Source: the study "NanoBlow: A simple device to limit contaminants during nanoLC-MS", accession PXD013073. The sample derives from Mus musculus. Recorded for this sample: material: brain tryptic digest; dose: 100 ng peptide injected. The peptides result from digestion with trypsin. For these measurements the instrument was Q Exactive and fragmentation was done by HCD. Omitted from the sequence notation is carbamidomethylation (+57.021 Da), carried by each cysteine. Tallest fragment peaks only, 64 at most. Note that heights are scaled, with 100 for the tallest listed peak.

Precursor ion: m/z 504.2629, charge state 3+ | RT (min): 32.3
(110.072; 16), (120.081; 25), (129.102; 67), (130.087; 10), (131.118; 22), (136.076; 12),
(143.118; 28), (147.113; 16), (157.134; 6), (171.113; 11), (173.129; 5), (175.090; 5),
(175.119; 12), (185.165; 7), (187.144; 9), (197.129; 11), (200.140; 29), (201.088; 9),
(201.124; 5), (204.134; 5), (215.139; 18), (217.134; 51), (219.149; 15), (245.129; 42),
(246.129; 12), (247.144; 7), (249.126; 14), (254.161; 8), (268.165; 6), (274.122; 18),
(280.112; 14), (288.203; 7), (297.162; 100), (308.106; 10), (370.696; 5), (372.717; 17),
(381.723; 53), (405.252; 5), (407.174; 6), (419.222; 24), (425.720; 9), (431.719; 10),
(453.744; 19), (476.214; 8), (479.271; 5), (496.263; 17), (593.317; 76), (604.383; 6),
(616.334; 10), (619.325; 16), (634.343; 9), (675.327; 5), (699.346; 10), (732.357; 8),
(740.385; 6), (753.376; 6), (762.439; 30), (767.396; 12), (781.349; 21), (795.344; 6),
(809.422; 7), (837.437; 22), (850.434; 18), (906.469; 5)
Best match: ICFVNDPRPQHK (confidence 0.90)
Modified residues: only the fixed ones
Calculated mass: 1509.7511 Da
Matched intensity: 29%
From protein: Bleomycin hydrolase (Blmh, Q8R016)
Position in protein: 268-279
Protein's organism: Mus musculus
Neutral mass: 1509.767 Da
Order not shown by the fragments: F3-V4, N5-D6, P7-H11
Assigned peaks: 129.102 -> y1-H2O, 381.723 -> y6 2+, 762.439 -> y6, 120.081 -> Imm-F, 274.122 -> b2, 496.263 -> y8 2+, 147.113 -> y1, 110.072 -> Imm-H, 619.325 -> y10 2+, 246.129 -> a2, 616.334 -> int. PRPQH, 130.087 -> y1-NH3, 699.346 -> y11 2+, 476.214 -> int. FVND, 407.174 -> int. CFV, 479.271 -> int. PRPQ